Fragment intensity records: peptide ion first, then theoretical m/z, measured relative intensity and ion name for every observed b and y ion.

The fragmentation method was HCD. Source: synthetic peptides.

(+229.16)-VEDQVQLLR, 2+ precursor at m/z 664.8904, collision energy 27
175.119 63 y1
288.203 6 y2
329.239 30 b1
401.287 6 y3
458.281 23 b2
529.346 5 y4
573.308 100 b3
628.414 7 y5
701.367 29 b4
756.473 96 y6
800.435 32 b5
871.500 25 y7
928.494 44 b6
1000.542 43 y8
1041.578 35 b7
1154.662 33 b8

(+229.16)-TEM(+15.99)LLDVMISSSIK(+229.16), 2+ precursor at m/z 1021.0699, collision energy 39
331.218 27 b1
376.276 100 y1
460.260 48 b2
489.360 26 y2
576.392 26 y3
607.296 15 b3
663.424 24 y4
720.380 12 b4
750.456 55 y5
833.464 7 b5
863.540 26 y6
948.491 26 b6
994.580 30 y7
1047.559 10 b7
1093.649 27 y8
1178.600 11 b8
1208.676 17 y9
1321.760 10 y10
1434.844 5 y11

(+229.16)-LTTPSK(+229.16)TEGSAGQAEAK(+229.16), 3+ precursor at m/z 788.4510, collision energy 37
343.254 100 b1
376.276 71 y1
444.302 62 b2
447.313 95 y2
543.850 25 b6^2
545.350 77 b3
576.355 41 y3
594.374 21 b7^2
647.393 50 y4
658.895 58 b8^2
687.406 22 b9^2
729.434 7 b5
730.922 38 b10^2
766.440 32 b11^2
775.451 15 y5
794.951 21 b12^2
817.959 10 y12^2
832.473 46 y6
858.980 40 b13^2
861.475 5 y13^2
894.499 25 b14^2
903.510 26 y7
910.002 90 y14^2
959.020 35 b15^2
960.526 31 y15^2
990.542 9 y8
994.539 14 b16^2
1011.049 48 y16^2
1047.563 31 y9
1086.692 5 b6
1176.606 11 y10
1277.653 12 y11
1531.873 4 b11

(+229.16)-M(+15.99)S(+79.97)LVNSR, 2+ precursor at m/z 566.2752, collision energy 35
175.119 71 y1
262.151 56 y2
376.194 86 y3
377.206 31 b1
475.262 45 y4
544.204 11 b2
588.346 100 y5
755.345 12 y6
756.356 22 b4
870.399 8 b5

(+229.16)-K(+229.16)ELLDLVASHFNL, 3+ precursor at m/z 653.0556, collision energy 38
246.145 5 y2
358.739 10 b2^2
393.213 2 y3
415.281 11 b3^2
471.823 9 b4^2
529.337 99 b5^2
530.272 3 y4
585.879 100 b6^2
587.428 1 b1
617.304 1 y5
635.413 88 b7^2
670.931 94 b8^2
714.447 69 b9^2
716.471 2 b2
782.977 2 b10^2
829.555 1 b3
942.639 1 b4
1057.666 5 b5
1170.750 3 b6
1269.818 3 b7
1340.855 1 b8
1427.887 2 b9

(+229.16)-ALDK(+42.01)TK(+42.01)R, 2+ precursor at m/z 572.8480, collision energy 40
175.119 100 y1
301.207 53 b1
345.224 14 y2
414.291 24 b2
446.272 9 y3
529.318 75 b3
616.378 59 y4
699.424 23 b4
800.472 25 b5
844.489 8 y6

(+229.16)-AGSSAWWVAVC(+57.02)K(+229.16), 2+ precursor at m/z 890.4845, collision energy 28
301.207 22 b1
376.276 55 y1
445.261 15 b3
532.293 31 b4
536.306 86 y2
603.330 63 b5
635.375 41 y3
706.412 100 y4
789.409 64 b6
805.480 48 y5
975.489 52 b7
991.560 67 y6
1074.557 73 b8
1145.594 34 b9
1177.639 37 y7
1244.662 34 b10

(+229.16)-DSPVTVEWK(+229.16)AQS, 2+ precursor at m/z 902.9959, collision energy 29
234.108 3 y2
345.197 83 b1
432.229 61 b2
529.282 4 b3
628.350 22 b4
662.403 21 y4
729.398 26 b5
750.927 82 b9^2
786.445 81 b10^2
828.466 27 b6
848.483 32 y5
850.475 100 b11^2
957.509 34 b7
977.525 30 y6
1076.594 14 y7
1177.641 20 y8
1373.763 26 y10
1460.795 18 y11

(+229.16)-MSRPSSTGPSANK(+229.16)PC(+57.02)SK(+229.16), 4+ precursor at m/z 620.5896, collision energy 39
302.676 17 b3^2
360.699 12 y4^2
361.211 8 b1
376.276 14 y1
438.234 5 b6^2
448.243 5 b2
463.308 22 y2
482.943 5 y9^3
488.758 5 b7^2
517.269 5 b8^2
539.328 11 y5^2
587.322 52 b13^3
596.350 10 y6^2
604.344 5 b3
609.311 10 b10^2
623.338 15 y3
631.868 12 y7^2
644.829 7 b11^2
675.384 8 y8^2
701.851 16 b12^2
707.049 7 y16^3
720.391 100 y4
723.911 24 y9^2
752.421 29 y10^2
788.429 6 b5
802.945 23 y11^2
846.461 4 y12^2
880.480 8 b13^2
938.504 11 y14^2

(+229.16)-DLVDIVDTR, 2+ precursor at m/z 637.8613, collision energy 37
175.119 9 y1
276.167 100 y2
345.197 15 b1
391.194 1 y3
458.281 11 b2
557.350 8 b3
603.346 11 y5
672.377 35 b4
718.373 2 y6
785.461 9 b5
817.441 1 y7
884.529 3 b6
930.525 3 y8
999.556 15 b7

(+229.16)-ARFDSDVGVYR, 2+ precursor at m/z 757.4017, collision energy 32
175.119 35 y1
301.207 2 b1
338.182 3 y2
437.251 2 y3
457.308 5 b2
461.235 6 b6^2
494.272 4 y4
539.280 11 b8^2
588.814 10 b9^2
593.341 100 y5
607.302 3 y10^2
670.346 11 b10^2
719.404 36 b4
795.400 35 y7
910.427 3 y8
921.463 85 b6
1020.531 2 b7
1057.495 11 y9
1077.553 9 b8
1176.621 10 b9
1339.684 20 b10